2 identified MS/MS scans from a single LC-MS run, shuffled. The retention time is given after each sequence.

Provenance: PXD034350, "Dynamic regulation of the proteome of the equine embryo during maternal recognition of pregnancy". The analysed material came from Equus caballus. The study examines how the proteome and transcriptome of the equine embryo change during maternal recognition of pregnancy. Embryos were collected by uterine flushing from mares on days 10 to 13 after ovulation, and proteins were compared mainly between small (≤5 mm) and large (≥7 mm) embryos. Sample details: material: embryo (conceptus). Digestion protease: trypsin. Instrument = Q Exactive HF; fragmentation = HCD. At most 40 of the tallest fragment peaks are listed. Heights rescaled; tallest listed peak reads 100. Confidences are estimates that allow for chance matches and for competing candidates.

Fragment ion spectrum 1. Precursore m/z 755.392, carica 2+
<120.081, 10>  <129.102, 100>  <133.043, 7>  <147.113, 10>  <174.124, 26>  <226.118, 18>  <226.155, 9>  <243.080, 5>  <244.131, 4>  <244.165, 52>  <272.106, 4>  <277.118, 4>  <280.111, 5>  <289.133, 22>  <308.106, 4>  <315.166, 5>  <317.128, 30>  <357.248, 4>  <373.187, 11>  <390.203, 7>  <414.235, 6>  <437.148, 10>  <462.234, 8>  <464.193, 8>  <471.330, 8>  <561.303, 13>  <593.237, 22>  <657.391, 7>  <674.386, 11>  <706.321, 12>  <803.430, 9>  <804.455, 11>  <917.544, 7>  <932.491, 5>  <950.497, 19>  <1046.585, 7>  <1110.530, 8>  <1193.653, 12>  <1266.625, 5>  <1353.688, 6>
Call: (cam)-VC(cam)FELFADKVPK - 90%
Labelled peaks: 147.113 = y1 | 244.165 = y2 | 471.330 = y4 | 657.391 = y6 | 804.455 = y7 | 917.544 = y8 | 1046.585 = y9 | 1193.653 = y10 | 1353.688 = y11 | 317.128 = b2 | 464.193 = b3 | 593.237 = b4 | 706.321 = b5 | 1266.625 = b10 | 226.155 = y2-H2O | 129.102 = a1 | 289.133 = a2 | 244.131 = int(DK) | 277.118 = int(FE) | 280.111 = int(C(cam)F-CO) | 308.106 = int(C(cam)F) | 315.166 = int(ADK) | 390.203 = int(FEL) | 414.235 = int(ADKV) | 437.148 = int(C(cam)FE) | 462.234 = int(FADK) | 120.081 = immonium F | 133.043 = immonium C(cam)
RT (min): 37.0

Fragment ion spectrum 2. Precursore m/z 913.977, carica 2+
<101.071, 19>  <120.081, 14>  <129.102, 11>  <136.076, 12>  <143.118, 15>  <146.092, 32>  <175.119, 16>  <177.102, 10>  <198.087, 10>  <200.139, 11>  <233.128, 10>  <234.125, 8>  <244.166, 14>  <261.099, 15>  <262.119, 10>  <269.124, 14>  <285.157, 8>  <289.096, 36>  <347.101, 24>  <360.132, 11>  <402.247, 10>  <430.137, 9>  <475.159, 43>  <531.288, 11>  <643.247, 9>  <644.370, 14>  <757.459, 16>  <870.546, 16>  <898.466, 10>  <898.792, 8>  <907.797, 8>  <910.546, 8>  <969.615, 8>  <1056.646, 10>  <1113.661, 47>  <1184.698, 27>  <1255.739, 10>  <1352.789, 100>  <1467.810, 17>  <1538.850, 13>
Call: (cam)-AC(cam)ADPAAGSVILLENLR - 90%
Labelled peaks: 175.119 = y1 | 402.247 = y3 | 531.288 = y4 | 644.370 = y5 | 757.459 = y6 | 870.546 = y7 | 969.615 = y8 | 1056.646 = y9 | 1113.661 = y10 | 1184.698 = y11 | 1255.739 = y12 | 1352.789 = y13 | 1467.810 = y14 | 1538.850 = y15 | 289.096 = b2 | 360.132 = b3 | 475.159 = b4 | 643.247 = b6 | 101.071 = a1 | 261.099 = a2 | 347.101 = int(C(cam)AD)
RT (min): 42.5